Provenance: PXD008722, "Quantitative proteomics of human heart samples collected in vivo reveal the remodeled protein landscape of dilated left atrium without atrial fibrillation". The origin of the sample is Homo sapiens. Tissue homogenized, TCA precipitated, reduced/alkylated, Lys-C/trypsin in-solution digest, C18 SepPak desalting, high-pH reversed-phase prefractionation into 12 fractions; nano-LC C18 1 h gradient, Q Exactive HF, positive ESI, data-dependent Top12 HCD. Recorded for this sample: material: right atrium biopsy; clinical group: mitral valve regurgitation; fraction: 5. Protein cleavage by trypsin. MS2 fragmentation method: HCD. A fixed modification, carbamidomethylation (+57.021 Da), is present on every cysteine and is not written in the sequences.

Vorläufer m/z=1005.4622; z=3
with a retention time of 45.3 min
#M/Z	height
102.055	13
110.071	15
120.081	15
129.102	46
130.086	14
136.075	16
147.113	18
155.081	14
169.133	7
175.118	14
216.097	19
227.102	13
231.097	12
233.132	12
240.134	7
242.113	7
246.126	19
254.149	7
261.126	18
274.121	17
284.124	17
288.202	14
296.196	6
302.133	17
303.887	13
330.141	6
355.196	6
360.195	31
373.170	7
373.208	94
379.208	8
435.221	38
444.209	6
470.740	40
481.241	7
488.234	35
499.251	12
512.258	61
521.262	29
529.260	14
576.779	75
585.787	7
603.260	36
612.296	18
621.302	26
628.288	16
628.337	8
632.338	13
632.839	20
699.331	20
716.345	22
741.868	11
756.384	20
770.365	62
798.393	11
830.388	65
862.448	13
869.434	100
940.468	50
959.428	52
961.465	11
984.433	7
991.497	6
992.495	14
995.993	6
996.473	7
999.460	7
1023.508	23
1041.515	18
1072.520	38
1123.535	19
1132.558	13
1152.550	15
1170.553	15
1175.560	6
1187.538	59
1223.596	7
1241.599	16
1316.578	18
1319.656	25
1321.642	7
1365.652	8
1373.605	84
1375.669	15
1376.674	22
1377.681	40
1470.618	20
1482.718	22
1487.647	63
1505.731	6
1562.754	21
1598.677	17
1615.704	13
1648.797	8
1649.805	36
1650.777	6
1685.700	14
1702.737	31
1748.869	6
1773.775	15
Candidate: [Acetyl]-AQKEEAAVATEAASQNGEDLENLDDPEK (99%)
Chemical formula: C123H196N34O54
Monoisotopic mass: 3013.3636 Da
Precursor error: +0.4 ppm
Backbone bonds with an ion: 24 of 27
Taxon: Homo sapiens
Peaks accounted for: 102.055 -> immonium E, 129.102 -> y1-H2O, 130.086 -> y1-NH3, 147.113 -> y1, 216.097 -> int SQ, 227.102 -> int PE, 231.097 -> int TE, 242.113 -> b2, 302.133 -> y5 2+, 330.141 -> int SQN, 355.196 -> y3-H2O, 373.170 -> int ATEA, 373.208 -> y3, 435.221 -> b8 2+, 470.740 -> b9 2+, 481.241 -> b4-H2O, 488.234 -> y4, 499.251 -> b4, 512.258 -> b10-H2O 2+, 521.262 -> b10 2+, 576.779 -> b11-H2O 2+, 585.787 -> b11 2+, 603.260 -> y5, 612.296 -> b12-H2O 2+, 621.302 -> b12 2+, 628.288 -> b5, 699.331 -> b6, 716.345 -> y6, 770.365 -> b7, 830.388 -> y7, 869.434 -> b8, 940.468 -> b9, 959.428 -> y8, 999.460 -> precursor-H2O 3+, 1023.508 -> b10-H2O, 1041.515 -> b10, 1072.520 -> y9, 1152.550 -> b11-H2O, 1170.553 -> b11, 1187.538 -> y10, 1223.596 -> b12-H2O, 1241.599 -> b12, 1316.578 -> y11, 1373.605 -> y12, 1470.618 -> y13-NH3, 1487.647 -> y13, 1598.677 -> y14-NH3, 1615.704 -> y14, 1685.700 -> y15-NH3, 1702.737 -> y15, 1773.775 -> y16